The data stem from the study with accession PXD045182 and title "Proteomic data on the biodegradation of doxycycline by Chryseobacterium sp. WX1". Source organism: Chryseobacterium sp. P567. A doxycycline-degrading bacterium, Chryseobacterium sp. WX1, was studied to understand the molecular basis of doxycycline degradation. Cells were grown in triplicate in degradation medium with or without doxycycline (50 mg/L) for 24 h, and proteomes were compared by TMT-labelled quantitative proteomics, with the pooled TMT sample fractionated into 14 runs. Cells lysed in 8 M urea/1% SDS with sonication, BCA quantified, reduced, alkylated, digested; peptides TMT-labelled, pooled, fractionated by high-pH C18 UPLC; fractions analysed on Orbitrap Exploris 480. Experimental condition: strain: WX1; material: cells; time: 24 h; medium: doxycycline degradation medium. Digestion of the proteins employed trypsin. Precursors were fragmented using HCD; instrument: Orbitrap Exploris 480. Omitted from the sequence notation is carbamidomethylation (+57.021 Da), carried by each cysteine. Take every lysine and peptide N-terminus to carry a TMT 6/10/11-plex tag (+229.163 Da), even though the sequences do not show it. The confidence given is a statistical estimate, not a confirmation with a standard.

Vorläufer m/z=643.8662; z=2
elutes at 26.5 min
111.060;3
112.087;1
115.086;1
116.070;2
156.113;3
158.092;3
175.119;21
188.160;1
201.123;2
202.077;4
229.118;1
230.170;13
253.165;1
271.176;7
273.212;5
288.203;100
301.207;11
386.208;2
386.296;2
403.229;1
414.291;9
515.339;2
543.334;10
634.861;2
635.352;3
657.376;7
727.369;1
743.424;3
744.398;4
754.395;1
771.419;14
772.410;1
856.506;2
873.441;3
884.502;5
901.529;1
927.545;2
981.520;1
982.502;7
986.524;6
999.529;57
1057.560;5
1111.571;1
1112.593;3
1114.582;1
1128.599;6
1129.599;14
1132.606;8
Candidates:
#1 ALENNLDIR 99%
Modified residues: only the fixed ones
Explained intensity: 84%
Backbone bonds with an ion: 8 of 8
Precursor neutral mass: 1285.718 Da
Order not fixed by the main ion series: none
Peak assignments: Imm-R-NH3 112.087 | y1-NH3 158.092 | y1 175.119 | int(LD-CO) 201.123 | int(LD) 229.118 | intact tag 230.170 | y2-NH3 271.176 | a1 273.212 | y2 288.203 | b1 301.207 | a2 386.296 | y3 403.229 | b2 414.291 | a3 515.339 | b3 543.334 | parent-H2O(2+) 634.861 | parent-NH3(2+) 635.352 | b4 657.376 | y6-NH3 727.369 | a5 743.424 | y6 744.398 | b5-NH3 754.395 | b5 771.419 | a6 856.506 | y7 873.441 | b6 884.502 | b7-H2O 981.520 | b7-NH3 982.502 | y8 986.524 | b7 999.529